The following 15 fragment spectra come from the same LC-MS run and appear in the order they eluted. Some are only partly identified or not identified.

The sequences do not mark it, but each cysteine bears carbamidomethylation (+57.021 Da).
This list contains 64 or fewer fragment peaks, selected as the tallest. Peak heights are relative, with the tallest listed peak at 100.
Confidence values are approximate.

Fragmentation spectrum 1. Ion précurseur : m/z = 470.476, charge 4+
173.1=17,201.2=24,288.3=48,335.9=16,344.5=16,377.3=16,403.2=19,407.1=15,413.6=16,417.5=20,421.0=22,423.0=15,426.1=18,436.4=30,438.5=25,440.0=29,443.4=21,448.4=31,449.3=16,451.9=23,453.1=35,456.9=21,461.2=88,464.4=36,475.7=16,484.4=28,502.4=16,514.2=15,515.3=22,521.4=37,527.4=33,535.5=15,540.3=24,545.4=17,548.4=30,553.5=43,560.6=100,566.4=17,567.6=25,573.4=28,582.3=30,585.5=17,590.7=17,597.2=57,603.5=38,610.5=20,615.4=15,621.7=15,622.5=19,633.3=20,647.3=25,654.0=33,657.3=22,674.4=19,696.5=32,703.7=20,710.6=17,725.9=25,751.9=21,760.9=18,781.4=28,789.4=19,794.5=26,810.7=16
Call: AEVEHAHHEEHGIDLR
Certainty: 98%
Modifications: none
Intensity explained: 28%
Bonds covered: 10 of 15
Labelled peaks:
- a2, 173.1
- b2, 201.2
- y2, 288.3
- y3, 403.2
- y13(3+), 527.4
- y9(2+), 553.5
- y14(3+), 560.6
- y5, 573.4
- b10(2+), 585.5
- y15(3+), 603.5
- b11(2+), 654.0
- y11(2+), 657.3
- y6, 710.6
- y12(2+), 725.9

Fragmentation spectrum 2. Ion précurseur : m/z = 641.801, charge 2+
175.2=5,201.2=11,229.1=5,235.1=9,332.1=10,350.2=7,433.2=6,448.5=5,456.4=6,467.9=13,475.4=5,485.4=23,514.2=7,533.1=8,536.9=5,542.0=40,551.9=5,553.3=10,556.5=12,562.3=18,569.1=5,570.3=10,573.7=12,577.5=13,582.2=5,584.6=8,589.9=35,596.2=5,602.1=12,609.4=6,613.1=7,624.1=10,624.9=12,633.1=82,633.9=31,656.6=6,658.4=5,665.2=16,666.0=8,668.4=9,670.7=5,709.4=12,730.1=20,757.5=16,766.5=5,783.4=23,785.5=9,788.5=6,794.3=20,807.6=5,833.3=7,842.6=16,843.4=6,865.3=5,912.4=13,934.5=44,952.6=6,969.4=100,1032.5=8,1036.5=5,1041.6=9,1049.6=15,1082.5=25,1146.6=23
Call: EAIGEDDSKYR
Certainty: 95%
Modifications: none
Intensity explained: 39%
Bonds covered: 8 of 10
Labelled peaks:
- y1, 175.2
- b2, 201.2
- y8(2+), 485.4
- y9(2+), 542.0
- y4, 553.3
- y10(2+), 577.5
- prec-H2O(2+), 633.1
- y5, 668.4
- y6, 783.4
- y7, 912.4
- y8, 969.4
- y9, 1082.5

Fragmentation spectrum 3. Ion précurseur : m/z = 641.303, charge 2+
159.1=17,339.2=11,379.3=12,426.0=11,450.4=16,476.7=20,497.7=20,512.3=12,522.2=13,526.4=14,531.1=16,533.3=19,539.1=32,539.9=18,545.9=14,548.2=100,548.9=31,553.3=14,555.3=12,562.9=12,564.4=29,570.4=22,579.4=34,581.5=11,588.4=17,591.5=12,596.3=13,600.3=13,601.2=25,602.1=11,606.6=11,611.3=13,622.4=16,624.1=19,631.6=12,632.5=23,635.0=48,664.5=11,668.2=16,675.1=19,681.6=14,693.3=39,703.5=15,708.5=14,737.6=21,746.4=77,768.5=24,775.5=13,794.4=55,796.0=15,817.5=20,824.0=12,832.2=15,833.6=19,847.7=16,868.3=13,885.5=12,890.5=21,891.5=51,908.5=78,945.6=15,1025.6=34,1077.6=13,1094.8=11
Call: no confident match

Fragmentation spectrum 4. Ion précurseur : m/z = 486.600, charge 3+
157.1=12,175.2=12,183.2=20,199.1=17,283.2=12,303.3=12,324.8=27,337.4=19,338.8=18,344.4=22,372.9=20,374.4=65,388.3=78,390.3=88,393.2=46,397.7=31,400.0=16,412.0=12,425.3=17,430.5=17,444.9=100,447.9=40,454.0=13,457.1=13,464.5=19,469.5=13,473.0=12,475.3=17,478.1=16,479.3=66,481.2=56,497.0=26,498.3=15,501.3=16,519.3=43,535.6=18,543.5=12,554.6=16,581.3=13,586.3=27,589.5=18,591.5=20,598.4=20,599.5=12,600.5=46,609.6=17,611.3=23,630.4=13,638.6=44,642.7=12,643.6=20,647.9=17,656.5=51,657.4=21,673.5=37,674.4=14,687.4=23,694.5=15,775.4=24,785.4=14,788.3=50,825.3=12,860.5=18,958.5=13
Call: no peptide assigned

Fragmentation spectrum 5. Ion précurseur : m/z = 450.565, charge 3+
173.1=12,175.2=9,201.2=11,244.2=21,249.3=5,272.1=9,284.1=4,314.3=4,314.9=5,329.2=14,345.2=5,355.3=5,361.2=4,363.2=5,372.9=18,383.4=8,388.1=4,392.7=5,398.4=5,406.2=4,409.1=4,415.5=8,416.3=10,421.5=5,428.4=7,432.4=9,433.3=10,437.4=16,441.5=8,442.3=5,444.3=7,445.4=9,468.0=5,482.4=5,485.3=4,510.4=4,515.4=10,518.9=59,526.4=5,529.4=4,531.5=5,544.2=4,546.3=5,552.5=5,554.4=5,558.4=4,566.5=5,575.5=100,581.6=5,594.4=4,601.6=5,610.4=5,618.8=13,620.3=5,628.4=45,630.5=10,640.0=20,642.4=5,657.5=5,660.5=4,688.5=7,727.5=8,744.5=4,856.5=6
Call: AELYENGEIRR
Certainty: 98%
Modifications: none
Intensity explained: 42%
Bonds covered: 8 of 10
Labelled peaks:
- a2, 173.1
- y1, 175.2
- b2, 201.2
- y6(2+), 372.9
- y7(2+), 437.4
- y3, 444.3
- y8(2+), 518.9
- y9(2+), 575.5
- y5, 630.5
- y10(2+), 640.0
- y6, 744.5

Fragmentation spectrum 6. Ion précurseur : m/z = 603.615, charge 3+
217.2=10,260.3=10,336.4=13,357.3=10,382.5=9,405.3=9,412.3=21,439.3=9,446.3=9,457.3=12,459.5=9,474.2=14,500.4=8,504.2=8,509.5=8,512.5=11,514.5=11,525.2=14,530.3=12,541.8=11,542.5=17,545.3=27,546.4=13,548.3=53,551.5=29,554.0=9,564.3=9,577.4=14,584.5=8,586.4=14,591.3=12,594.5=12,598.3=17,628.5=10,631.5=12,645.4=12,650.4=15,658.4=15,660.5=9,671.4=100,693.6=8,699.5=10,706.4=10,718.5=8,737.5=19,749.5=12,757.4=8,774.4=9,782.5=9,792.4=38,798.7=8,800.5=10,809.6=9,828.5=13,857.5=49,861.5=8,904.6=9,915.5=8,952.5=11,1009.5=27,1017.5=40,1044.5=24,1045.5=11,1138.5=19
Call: KASTCPFCGEPQADIK
Certainty: 98%
Modifications: only the fixed ones
Intensity explained: 45%
Bonds covered: 8 of 15
Labelled peaks:
- y2, 260.3
- y6(2+), 336.4
- y3-H2O, 357.3
- y4, 446.3
- y9-H2O(2+), 500.4
- y9(2+), 509.5
- b5-H2O, 530.3
- b5, 548.3
- y11(2+), 631.5
- b6, 645.4
- y6, 671.4
- b7-H2O, 774.4
- b7, 792.4
- y7, 800.5
- y8, 857.5
- b8, 952.5
- b9, 1009.5
- y9, 1017.5
- b10, 1138.5

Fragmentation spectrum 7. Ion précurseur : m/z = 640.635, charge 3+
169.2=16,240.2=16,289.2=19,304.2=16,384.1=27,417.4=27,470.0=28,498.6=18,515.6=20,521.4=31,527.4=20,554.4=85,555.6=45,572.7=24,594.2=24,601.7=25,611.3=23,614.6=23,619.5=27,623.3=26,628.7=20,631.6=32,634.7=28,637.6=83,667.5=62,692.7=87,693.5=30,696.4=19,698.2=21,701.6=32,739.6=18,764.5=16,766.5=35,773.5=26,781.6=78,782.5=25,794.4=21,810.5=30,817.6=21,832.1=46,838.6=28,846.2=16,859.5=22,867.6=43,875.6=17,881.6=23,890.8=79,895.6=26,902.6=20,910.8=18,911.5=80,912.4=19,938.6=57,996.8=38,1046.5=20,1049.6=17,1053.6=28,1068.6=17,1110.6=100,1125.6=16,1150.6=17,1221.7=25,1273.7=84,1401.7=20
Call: no confident match

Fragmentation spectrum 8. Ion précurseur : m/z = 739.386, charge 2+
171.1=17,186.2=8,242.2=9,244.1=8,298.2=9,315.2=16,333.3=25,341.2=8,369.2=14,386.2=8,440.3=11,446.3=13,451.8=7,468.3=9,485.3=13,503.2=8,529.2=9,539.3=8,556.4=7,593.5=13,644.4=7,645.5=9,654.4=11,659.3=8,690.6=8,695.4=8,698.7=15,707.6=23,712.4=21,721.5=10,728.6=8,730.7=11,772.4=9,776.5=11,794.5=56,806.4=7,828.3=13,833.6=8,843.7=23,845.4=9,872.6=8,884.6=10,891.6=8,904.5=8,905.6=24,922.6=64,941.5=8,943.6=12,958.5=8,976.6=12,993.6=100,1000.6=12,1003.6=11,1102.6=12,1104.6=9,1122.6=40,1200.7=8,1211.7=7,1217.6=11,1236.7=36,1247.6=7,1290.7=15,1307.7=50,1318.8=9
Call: AVANEANSNFISIK
Certainty: 90%
Modifications: none
Intensity explained: 49%
Bonds covered: 6 of 13
Labelled peaks:
- b2, 171.1
- b3, 242.2
- b5-NH3, 468.3
- b5, 485.3
- b6-NH3, 539.3
- b6, 556.4
- y12-H2O(2+), 645.5
- y12(2+), 654.4
- y6, 721.5
- prec-H2O(2+), 730.7
- y8-H2O, 904.5
- y8-NH3, 905.6
- y8, 922.6
- y9-NH3, 976.6
- y9, 993.6
- b10-H2O, 1000.6
- y10-H2O, 1104.6
- y10, 1122.6
- b12-H2O, 1200.7
- y11, 1236.7
- y12-NH3, 1290.7
- y12, 1307.7

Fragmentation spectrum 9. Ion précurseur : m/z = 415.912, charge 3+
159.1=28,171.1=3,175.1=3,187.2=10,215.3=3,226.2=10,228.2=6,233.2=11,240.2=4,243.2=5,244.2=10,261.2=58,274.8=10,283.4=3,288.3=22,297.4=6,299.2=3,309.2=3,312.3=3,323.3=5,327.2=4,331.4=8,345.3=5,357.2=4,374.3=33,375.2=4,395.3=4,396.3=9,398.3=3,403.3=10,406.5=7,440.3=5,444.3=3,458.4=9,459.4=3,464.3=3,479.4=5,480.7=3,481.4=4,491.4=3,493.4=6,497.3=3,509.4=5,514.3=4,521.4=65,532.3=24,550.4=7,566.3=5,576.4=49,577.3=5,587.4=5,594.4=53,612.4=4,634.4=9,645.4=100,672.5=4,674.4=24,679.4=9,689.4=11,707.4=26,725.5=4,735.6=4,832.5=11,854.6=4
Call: EGVKPTLFINK
Certainty: 99%
Modifications: none
Intensity explained: 44%
Bonds covered: 7 of 10
Labelled peaks:
- a2, 159.1
- b2, 187.2
- y2-H2O, 243.2
- y2-NH3, 244.2
- y2, 261.2
- y3-NH3, 357.2
- y3, 374.3
- y3+i, 375.2
- b4-H2O, 396.3
- y4, 521.4
- b6-H2O, 594.4
- b6, 612.4
- y5, 634.4
- b7-H2O, 707.4
- b7, 725.5
- y6, 735.6
- y7, 832.5

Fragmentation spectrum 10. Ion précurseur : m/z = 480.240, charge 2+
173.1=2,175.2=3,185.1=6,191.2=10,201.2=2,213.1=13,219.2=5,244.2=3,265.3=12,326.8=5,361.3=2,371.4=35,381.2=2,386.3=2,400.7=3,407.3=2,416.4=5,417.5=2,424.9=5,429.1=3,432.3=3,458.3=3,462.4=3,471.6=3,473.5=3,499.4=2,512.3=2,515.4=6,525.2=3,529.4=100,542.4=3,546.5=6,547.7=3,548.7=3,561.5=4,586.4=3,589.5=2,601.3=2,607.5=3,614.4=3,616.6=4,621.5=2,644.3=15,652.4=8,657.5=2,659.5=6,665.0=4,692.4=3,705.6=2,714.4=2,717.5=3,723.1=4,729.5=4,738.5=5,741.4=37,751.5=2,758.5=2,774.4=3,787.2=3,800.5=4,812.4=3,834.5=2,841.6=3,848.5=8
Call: FAPDPAWR
Certainty: 98%
Modifications: none
Intensity explained: 55%
Bonds covered: 7 of 7
Labelled peaks:
- y1, 175.2
- a2, 191.2
- b2-H2O, 201.2
- b2, 219.2
- y4(2+), 265.3
- y2, 361.3
- y6(2+), 371.4
- y3, 432.3
- y4-NH3, 512.3
- y4, 529.4
- y5, 644.3
- y6, 741.4
- y7, 812.4

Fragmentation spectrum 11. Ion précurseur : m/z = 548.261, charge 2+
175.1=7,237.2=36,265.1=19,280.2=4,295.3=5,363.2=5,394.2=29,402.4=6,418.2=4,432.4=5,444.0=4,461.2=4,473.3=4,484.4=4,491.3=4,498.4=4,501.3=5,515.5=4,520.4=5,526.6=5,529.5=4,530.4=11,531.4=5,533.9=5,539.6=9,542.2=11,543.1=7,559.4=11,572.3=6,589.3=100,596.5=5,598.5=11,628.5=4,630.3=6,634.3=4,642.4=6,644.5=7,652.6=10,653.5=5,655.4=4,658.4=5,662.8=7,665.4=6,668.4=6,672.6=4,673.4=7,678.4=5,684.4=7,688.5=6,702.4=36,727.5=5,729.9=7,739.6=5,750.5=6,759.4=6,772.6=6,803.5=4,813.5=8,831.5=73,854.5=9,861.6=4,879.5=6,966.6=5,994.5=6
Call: TYEIPEMGR
Certainty: 95%
Modifications: none
Intensity explained: 54%
Bonds covered: 6 of 8
Labelled peaks:
- y1, 175.1
- a2, 237.2
- b2, 265.1
- y3, 363.2
- b3, 394.2
- prec-H2O(2+), 539.6
- y5-NH3, 572.3
- y5, 589.3
- y6-H2O, 684.4
- y6, 702.4
- y7-H2O, 813.5
- y7, 831.5
- y8, 994.5

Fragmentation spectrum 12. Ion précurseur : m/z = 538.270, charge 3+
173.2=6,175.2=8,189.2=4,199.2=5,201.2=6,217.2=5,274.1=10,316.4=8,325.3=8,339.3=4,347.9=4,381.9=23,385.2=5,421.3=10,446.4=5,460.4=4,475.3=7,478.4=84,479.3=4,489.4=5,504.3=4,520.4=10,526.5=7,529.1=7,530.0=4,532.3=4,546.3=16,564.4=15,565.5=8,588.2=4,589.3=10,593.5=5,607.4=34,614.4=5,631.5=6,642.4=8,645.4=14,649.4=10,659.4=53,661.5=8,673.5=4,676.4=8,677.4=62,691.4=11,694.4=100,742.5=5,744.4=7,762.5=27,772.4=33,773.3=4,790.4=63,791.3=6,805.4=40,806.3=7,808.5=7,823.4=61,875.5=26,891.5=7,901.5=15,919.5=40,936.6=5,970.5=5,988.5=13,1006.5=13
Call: no reliable match

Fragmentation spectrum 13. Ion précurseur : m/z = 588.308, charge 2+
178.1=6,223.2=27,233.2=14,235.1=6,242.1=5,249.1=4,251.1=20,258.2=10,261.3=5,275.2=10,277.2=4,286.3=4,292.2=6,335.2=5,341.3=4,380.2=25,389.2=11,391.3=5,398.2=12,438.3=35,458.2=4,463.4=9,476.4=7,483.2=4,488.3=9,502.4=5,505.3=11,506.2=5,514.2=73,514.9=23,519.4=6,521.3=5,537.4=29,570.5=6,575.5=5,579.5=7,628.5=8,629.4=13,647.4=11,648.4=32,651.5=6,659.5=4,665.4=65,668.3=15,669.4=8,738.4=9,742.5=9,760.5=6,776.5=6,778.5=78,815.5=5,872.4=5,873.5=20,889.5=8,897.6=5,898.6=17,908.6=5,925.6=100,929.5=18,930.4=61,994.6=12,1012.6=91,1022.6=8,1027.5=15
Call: YSFLQVYQK
Certainty: 99%
Modifications: none
Intensity explained: 59%
Bonds covered: 7 of 8
Labelled peaks:
- a2, 223.2
- b2-H2O, 233.2
- b2, 251.1
- y2-NH3, 258.2
- y2, 275.2
- b3-H2O, 380.2
- b3, 398.2
- y3, 438.3
- y7(2+), 463.4
- y4-H2O, 519.4
- y4, 537.4
- prec-H2O(2+), 579.5
- y5-H2O, 647.4
- y5-NH3, 648.4
- y5, 665.4
- b6, 738.4
- y6-H2O, 760.5
- y6, 778.5
- a7, 873.5
- y7-NH3, 908.6
- y7, 925.6
- y8-H2O, 994.6
- y8, 1012.6

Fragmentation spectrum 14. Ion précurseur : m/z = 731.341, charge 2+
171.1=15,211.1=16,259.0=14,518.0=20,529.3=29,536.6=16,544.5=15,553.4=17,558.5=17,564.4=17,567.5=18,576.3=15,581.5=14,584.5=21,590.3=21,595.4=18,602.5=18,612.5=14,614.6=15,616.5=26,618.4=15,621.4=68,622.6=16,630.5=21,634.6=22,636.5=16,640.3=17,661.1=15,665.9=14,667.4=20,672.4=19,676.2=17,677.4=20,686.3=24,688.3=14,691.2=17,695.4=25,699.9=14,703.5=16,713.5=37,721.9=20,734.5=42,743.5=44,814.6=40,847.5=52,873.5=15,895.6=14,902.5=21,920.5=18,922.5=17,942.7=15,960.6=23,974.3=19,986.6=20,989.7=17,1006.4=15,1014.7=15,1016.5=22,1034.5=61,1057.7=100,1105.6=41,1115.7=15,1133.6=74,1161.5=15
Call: no peptide assigned

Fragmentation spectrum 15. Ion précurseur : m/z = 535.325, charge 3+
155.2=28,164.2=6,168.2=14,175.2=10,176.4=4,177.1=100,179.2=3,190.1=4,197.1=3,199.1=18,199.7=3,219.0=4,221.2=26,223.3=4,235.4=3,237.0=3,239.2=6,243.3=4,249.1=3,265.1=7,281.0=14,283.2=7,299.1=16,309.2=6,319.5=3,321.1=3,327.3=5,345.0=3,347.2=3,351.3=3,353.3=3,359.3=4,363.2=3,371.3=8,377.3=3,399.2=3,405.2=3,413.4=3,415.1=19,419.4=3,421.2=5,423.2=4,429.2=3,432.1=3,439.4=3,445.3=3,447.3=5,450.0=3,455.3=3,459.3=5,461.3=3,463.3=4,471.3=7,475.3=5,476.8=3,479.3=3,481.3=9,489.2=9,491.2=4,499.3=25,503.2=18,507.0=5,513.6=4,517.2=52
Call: unidentified

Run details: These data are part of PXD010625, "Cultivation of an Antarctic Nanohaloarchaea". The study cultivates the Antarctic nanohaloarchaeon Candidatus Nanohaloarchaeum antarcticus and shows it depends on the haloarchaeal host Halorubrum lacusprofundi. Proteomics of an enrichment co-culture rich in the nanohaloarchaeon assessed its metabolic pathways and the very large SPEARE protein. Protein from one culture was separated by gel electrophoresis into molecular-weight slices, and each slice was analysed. Conditions of this sample: run type: fraction series; organism: Candidatus Nanohaloarchaeum antarcticus with Halorubrum lacusprofundi (enrichment co-culture); material: cells (whole cell protein extract); extract: SDS-PAGE gel slice, in-gel trypsin digest; fraction: gel slice 95-175 kDa. The protease used was trypsin. Instrument = Orbitrap Fusion Lumos. Low-resolution MS/MS; allow 0.5 m/z on fragment masses.